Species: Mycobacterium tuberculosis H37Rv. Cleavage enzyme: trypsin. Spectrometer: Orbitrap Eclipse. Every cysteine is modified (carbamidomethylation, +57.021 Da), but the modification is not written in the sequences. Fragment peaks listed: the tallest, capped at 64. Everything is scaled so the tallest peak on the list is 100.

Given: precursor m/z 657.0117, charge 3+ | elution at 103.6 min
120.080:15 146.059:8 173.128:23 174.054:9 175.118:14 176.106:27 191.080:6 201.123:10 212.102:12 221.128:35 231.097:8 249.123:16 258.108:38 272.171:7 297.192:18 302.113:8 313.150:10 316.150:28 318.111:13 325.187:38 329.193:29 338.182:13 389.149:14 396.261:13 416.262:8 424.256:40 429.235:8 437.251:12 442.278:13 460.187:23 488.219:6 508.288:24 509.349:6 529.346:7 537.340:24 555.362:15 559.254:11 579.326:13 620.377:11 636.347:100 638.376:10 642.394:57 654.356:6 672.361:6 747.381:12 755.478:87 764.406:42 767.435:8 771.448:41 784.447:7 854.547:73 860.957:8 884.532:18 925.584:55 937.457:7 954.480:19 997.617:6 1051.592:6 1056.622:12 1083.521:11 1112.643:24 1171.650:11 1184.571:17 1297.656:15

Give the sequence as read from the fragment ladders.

The precursor sits at m/z 657.0117 with charge 3+, so the neutral mass is 1968.013 Da.

y ions in order from the C-terminus, measured from water plus a proton (19.018):
y1 175.118: +156.100 = R
y2 338.182: +163.064 = Y
y3 437.251: +99.069 = V
y4 508.288: +71.037 = A
y5 579.326: +71.038 = A
y6 636.347: +57.021 = G
y7 764.406: +128.059 = Q
y8 954.480: +190.074 = W(+3.99)
y9 1083.521: +129.041 = E
y10 1184.571: +101.050 = T
y11 1297.656: +113.085 = L/I
Final y -> MH+: 671.36 = a gap of unknown composition

The steps fix [671.36 Da]LTEW[+3.9949]QGAAVYR, where a mass stands for residues that they leave open. Leu and Ile weigh the same, so both are written L.

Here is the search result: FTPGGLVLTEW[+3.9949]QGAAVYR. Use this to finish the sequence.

Gap 671.36 -> FTPGGLV (671.364)
Calculated mass 1968.011 Da; observed 1968.013 Da.

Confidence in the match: 90%
Peak annotations: 175.118 y1; 338.182 y2; 437.251 y3; 508.288 y4; 579.326 y5; 636.347 y6; 764.406 y7; 954.480 y8; 1083.521 y9; 1184.571 y10; 1297.656 y11; 860.957 y16^2; 249.123 b2; 747.381 y7-NH3; 937.457 y8-NH3; 654.356 b7-H2O; 221.128 a2; 212.102 PGG internal; 313.150 TPGG internal; 325.187 PGGL internal; 424.256 PGGLV internal; 537.340 PGGLVL internal; 120.080 imm(F)